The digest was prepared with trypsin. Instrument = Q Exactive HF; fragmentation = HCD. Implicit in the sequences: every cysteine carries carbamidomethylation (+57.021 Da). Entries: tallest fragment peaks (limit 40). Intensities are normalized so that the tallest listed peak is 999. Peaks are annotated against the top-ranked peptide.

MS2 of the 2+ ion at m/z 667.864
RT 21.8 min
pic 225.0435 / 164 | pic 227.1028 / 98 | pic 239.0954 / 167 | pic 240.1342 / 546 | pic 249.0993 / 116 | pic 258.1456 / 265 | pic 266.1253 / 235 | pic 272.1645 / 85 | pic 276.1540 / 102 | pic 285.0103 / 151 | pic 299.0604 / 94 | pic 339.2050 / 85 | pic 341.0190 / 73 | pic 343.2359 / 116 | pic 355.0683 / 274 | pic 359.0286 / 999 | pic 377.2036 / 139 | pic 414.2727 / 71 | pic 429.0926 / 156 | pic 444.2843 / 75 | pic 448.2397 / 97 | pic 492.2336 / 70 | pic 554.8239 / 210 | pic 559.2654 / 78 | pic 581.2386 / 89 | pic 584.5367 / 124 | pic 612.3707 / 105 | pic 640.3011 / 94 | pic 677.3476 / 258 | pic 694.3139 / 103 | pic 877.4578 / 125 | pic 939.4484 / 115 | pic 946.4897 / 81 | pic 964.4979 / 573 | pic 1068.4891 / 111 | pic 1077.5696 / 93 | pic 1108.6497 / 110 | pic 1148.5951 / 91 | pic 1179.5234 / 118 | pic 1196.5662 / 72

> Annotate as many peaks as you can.
240.1342: b3-H2O, 258.1456: b3, 276.1540: y2, 448.2397: y4, 559.2654: y5-NH3, 677.3476: y6, 877.4578: y7, 946.4897: y8-H2O, 964.4979: y8, 1077.5696: y9, 1148.5951: y10

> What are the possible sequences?
VSAISK(lac)TQTAEK
Confidence: 90%

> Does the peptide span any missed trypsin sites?
Missed cleavages: none.

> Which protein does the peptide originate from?
Cytospin-A (SPECC1L, Q69YQ0), residues 14 to 25.

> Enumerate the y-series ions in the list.
y2, y4, y6, y7, y8, y9 and y10.